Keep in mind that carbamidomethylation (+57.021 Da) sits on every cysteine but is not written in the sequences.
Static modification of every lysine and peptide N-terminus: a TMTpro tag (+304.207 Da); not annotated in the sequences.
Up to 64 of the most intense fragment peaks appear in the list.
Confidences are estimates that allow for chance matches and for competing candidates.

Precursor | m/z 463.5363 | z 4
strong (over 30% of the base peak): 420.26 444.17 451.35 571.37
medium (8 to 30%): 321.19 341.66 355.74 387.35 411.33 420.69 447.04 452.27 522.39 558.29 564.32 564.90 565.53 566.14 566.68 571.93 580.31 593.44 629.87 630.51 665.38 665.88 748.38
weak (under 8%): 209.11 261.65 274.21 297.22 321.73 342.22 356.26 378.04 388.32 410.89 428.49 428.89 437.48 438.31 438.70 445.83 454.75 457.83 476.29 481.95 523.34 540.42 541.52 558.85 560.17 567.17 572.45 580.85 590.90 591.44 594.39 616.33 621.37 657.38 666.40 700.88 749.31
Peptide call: NGPHPRPVVAAK
Probability correct: 0.95
Theoretical neutral mass: 1850.1136 Da | Precursor error: +1.4 ppm | Bond coverage: 6 of 11 | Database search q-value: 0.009 | From protein: Uncharacterized protein (KY5_1369c, A0A291Q4F8) | Order not shown by the fragments: N1-G2, P3-H4, P5-V8
Annotated peaks: 444.17 -> b10^3, 451.35 -> y1, 571.37 -> y8^2, 420.26 -> b9^3, 522.39 -> y2, 629.87 -> b9^2, 665.38 -> b10^2, 452.27 -> y1+i, 593.44 -> y3, 355.74 -> b4^2, 580.31 -> b8^2, 523.34 -> y2+i, 594.39 -> y3+i, 476.29 -> b2

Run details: The sample was taken from Streptomyces formicae. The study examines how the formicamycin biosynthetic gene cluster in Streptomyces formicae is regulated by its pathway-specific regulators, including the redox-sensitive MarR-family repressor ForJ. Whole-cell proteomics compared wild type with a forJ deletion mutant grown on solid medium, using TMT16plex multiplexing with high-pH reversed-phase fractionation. Recorded for this sample: material: whole-cell biomass; medium: SFM agar; time: 5 days growth. Protein digestion was performed with trypsin. The measurements used Orbitrap Eclipse as the mass spectrometer and CID for fragmentation. Fragment masses are of low resolution, good to about 0.5 m/z.